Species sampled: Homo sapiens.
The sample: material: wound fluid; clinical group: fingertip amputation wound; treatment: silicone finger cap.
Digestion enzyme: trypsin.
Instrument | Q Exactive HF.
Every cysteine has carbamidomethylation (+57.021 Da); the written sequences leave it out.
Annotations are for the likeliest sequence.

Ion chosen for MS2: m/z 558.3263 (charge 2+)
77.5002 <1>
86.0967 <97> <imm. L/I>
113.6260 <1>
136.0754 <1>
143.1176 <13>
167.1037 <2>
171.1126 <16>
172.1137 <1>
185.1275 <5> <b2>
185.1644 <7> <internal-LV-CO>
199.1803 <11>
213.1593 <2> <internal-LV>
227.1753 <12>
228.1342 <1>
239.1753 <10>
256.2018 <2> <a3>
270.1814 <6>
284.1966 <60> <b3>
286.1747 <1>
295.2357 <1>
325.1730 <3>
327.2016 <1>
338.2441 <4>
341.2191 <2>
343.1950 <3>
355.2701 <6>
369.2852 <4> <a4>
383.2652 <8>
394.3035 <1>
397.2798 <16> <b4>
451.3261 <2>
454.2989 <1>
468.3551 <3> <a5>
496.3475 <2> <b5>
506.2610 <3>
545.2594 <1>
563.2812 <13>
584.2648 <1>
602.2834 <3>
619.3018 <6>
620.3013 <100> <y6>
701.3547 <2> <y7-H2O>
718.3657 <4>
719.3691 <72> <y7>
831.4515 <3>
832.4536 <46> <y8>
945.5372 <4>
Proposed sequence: ALVIVMGKEGV
Probability correct: 50%
Precursor neutral mass: 1114.638 Da